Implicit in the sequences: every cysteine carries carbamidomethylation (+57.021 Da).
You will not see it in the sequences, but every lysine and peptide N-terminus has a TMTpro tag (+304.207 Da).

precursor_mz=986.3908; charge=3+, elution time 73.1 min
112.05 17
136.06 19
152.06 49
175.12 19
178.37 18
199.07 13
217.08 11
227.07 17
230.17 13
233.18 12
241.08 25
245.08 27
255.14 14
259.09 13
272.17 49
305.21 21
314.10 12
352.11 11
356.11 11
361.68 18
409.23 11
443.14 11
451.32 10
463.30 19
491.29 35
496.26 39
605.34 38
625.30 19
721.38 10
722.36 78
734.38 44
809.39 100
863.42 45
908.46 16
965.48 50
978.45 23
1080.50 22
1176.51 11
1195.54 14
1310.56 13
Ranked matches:
* WNEEDT[Phospho]DEDEDDDGVSPESHPR, very strong, 99%
Formula: C111[13C]7H171N30[15N]2O55P; Calculated monoisotopic mass: 2956.1481 Da; Precursor error: +0.8 ppm; Intensity explained: 81%; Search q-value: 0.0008; Source protein: 28S rRNA (cytosine-C(5))-methyltransferase (Nop2, Q922K7)
Explained peaks: 175.12 [y1], 199.07 [int. ES-H2O], 217.08 [int. ES], 227.07 [int. ED-H2O], 241.08 [int. EE-H2O], 245.08 [int. ED], 255.14 [y2-NH3], 259.09 [int. EE], 272.17 [y2], 305.21 [whole tag], 361.68 [y6++], 409.23 [y3], 463.30 [a1], 491.29 [b1], 496.26 [y4], 605.34 [b2], 625.30 [y5], 722.36 [y6], 734.38 [b3], 809.39 [y7], 863.42 [b4], 908.46 [y8], 965.48 [y9], 978.45 [b5], 1080.50 [y10], 1176.51 [b7-H3PO4], 1195.54 [y11], 1310.56 [y12]

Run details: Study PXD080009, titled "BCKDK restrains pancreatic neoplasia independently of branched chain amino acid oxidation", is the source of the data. Taxon: Mus musculus. The sample: material: pancreas tissue; extract: phosphopeptide enrichment (Fe-NTA). Digestion of the proteins employed trypsin. Acquisition: HCD on Orbitrap Fusion Lumos.